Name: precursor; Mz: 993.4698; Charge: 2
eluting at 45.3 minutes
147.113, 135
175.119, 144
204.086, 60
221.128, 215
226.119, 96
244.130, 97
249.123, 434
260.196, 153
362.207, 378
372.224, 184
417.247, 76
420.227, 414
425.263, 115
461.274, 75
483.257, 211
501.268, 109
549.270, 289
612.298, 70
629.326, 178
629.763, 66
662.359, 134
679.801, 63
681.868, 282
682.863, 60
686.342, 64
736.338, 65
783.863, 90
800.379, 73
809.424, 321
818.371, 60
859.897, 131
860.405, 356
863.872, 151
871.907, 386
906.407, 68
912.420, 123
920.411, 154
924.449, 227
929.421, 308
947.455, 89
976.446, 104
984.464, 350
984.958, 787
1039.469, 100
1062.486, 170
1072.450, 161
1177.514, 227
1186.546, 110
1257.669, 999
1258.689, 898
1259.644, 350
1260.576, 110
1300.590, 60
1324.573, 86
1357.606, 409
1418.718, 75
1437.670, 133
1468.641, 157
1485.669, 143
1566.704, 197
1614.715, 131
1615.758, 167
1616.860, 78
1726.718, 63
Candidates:
1) KDKEQGNFDDFLEC[+57.0215]LK (secure)
PTMs: carbamidomethylation on C14
Formula: C86H132N22O30S
Theoretical neutral mass: 1984.9200 Da
Intensity explained: 55%
Protein: Myosin light chain alkali (PSYICH_LOCUS12988, A0A9P0GK47)
Species: Psylliodes chrysocephalus
Annotation: 984.958 -> parent-NH3++, 420.227 -> y3, 1357.606 -> y11, 871.907 -> y14++, 984.464 -> parent-H2O++, 809.424 -> y6, 929.421 -> y15++, 549.270 -> y4, 1177.514 -> b10, 924.449 -> y7, 483.257 -> b4-H2O, 1566.704 -> b13, 372.224 -> b3, 629.326 -> b5, 1062.486 -> b9, 1468.641 -> y12-NH3, 920.411 -> b15++, 260.196 -> y2, 863.872 -> b14++, 1485.669 -> y12, 147.113 -> y1, 662.359 -> y5, 1437.670 -> b12, 1614.715 -> y13, 1186.546 -> y9, 501.268 -> b4, 1039.469 -> y8, 244.130 -> b2, 226.119 -> b2-H2O, 783.863 -> b13++, 947.455 -> b8, 1324.573 -> b11, 800.379 -> b7, 612.298 -> b5-NH3, 686.342 -> b6, 1726.718 -> b14, 1300.590 -> y10

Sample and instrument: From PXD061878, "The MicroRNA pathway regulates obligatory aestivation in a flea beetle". The biological material was derived from Psylliodes chrysocephalus. The sample: material: whole body, adult females (pool of 4). The sample was digested using trypsin. Spectra were acquired by HCD fragmentation; the instrument was Q Exactive.